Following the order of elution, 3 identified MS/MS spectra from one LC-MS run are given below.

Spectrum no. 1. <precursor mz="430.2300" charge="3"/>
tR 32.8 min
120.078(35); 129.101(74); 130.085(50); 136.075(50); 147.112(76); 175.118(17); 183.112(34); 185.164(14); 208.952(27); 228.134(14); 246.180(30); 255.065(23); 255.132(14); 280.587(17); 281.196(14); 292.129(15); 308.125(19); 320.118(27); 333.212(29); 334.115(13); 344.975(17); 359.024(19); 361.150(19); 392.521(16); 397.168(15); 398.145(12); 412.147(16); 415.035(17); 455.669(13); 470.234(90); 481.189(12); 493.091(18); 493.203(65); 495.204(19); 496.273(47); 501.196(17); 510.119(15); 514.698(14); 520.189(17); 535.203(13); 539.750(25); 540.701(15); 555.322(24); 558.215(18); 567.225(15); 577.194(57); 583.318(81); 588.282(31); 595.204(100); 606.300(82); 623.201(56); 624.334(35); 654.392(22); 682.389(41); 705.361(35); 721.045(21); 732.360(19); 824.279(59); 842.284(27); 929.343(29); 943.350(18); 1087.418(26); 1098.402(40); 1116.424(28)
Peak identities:
* 470.23 = b(4)
* 606.30 = y(5)
* 583.32 = b(5)
* 147.11 = y(1)
* 129.10 = y(1)-H2O
* 493.20 = y(4)
* 130.09 = y(1)-NH3
* 682.39 = b(6)
* 705.36 = y(6)
* 555.32 = a(5)
* 654.39 = a(6)
* 308.13 = y(2)
Proposed sequence: RPSEIVIGQC[+58.0055]K isolated at M+1
Match probability: 0.90

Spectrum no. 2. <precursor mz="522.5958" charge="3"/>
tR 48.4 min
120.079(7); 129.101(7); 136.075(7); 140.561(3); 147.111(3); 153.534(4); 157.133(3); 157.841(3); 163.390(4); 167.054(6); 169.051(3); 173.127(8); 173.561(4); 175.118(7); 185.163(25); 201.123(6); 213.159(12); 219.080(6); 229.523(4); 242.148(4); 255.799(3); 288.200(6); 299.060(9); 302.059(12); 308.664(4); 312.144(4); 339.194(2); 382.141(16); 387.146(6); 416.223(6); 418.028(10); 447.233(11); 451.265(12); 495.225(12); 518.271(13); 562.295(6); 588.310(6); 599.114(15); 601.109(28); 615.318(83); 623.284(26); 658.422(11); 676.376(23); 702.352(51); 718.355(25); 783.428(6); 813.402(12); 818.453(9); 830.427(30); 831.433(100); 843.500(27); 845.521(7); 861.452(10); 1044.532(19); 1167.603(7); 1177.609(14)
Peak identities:
* 615.32 = y(6)
* 702.35 = y(7)
* 623.28 = b(5)
* 718.36 = b(6)-H2O
* 382.14 = b(3)
* 518.27 = y(5)
* 495.23 = b(4)
* 447.23 = y(4)
* 1167.60 = y(11)-NH3
* 175.12 = y(1)
* 136.08 = Y immonium
* 219.08 = b(2)
Proposed sequence: M[Oxidation]AYLQIQSPAGQSR
Match probability: 0.99

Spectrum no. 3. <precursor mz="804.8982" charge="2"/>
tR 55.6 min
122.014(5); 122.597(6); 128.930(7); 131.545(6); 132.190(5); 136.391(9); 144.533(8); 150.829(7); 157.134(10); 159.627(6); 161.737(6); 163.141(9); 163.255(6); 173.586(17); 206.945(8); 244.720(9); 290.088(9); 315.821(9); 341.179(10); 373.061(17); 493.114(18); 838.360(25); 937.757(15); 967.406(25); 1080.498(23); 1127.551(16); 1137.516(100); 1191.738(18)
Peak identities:
* 1137.52 = y(10)
* 967.41 = y(8)
* 838.36 = y(7)
* 1080.50 = y(9)
* 157.13 = a(2)
* 341.18 = b(4)-H2O
Proposed sequence: AISSIGLEC[+58.0055]QSVTSR
Match probability: 0.90

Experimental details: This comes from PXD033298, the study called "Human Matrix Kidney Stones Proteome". Origin (species): Homo sapiens. Conditions of this sample: material: kidney matrix stone; clinical group: nephrolithiasis; extract: guanidine HCl/EDTA protein extract, tryptic digest. Digestion enzyme: trypsin. Run on Orbitrap Fusion.